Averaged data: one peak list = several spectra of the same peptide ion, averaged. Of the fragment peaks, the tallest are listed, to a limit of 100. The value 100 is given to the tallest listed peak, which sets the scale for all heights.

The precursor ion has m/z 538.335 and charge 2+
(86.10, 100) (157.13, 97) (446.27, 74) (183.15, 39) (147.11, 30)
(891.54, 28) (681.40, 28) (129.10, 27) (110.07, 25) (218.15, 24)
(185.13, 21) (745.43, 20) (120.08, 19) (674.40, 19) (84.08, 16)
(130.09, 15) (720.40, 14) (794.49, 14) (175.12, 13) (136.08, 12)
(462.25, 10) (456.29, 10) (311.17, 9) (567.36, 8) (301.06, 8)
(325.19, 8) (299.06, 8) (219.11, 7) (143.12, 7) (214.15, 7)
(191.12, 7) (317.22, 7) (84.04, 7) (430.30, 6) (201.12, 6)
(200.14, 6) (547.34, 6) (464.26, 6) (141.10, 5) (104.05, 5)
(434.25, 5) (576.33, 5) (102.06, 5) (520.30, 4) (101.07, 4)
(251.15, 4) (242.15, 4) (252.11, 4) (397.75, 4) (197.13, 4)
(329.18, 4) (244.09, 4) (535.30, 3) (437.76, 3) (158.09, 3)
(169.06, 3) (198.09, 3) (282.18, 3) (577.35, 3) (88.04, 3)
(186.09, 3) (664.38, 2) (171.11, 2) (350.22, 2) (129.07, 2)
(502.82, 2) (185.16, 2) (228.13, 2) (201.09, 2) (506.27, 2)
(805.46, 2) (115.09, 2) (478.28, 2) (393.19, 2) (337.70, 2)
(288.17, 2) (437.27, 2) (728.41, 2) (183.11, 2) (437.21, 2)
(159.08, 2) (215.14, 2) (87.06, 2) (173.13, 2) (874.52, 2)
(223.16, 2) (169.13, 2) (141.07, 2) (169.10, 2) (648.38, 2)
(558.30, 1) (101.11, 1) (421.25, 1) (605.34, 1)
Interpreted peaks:
mz,ion
147.11,y1 +K
218.15,y2 +A
317.22,y3 +V
430.30,y4 +L
567.36,y5 +H
681.40,y6 +N
794.49,y7 +L
397.75,y7(2+)
891.54,y8 +P
446.27,y8(2+)
502.82,y9(2+) +L
185.13,b2 +AL
282.18,b3 +P
129.10,y1-H2O
130.09,y1-NH3
200.14,y2-H2O
201.12,y2-NH3
664.38,y6-NH3
874.52,y8-NH3
437.76,y8-NH3(2+)
157.13,a2
143.12,VA-CO internal
171.11,VA internal
223.16,HL-CO internal
228.13,LN internal
251.15,HL internal
252.11,NH internal
325.19,PLN internal
350.22,HLV internal
421.25,HLVA internal
462.25,PLNH internal
464.26,NHLV internal
478.28,LNHL internal
674.40,PLNHLV internal
84.08,imm K-NH3
86.10,imm L/I
87.06,imm N
101.11,imm K
110.07,imm H
Putative IDs:
1. ALPLNHLVAK 99%
Modified residues: none
Molecular formula: C50H86N14O12
Theoretical neutral mass: 1074.6550 Da
Share of listed intensity explained: 68%
Order taken from the database: none

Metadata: The sample is from Escherichia coli. The peptide ions were fragmented by HCD.